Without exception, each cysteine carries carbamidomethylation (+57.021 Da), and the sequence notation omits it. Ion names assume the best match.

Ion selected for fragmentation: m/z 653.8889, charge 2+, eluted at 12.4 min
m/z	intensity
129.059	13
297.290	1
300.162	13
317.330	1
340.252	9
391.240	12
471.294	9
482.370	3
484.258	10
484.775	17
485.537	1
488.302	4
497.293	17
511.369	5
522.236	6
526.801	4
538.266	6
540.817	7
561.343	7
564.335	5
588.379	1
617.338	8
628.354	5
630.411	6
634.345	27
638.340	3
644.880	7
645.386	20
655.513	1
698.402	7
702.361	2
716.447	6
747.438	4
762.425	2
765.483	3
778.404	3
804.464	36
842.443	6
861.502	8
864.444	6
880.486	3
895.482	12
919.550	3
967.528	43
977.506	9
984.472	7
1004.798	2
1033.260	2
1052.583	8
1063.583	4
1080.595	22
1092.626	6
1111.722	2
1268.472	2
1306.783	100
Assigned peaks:
484.258,y8^2+
497.293,y4
540.817,y9^2+
617.338,y5-NH3
634.345,y5
644.880,p-H2O^2+
645.386,p-NH3^2+
747.438,y6
804.464,y7
967.528,y8
1063.583,y9-NH3
1080.595,y9
Possible sequences:
1. LLLYGLHHGKR (prob. 0.99)
PTMs: none | Monoisotopic mass: 1305.7670 Da | Matched intensity: 38% | Bonds covered: 6 of 10 | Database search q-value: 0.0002 | Species: Homo sapiens | Measured neutral mass: 1305.763 Da

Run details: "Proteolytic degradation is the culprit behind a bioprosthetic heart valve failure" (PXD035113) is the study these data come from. Source organism: Homo sapiens. Cleaved with trypsin. The data come from maXis.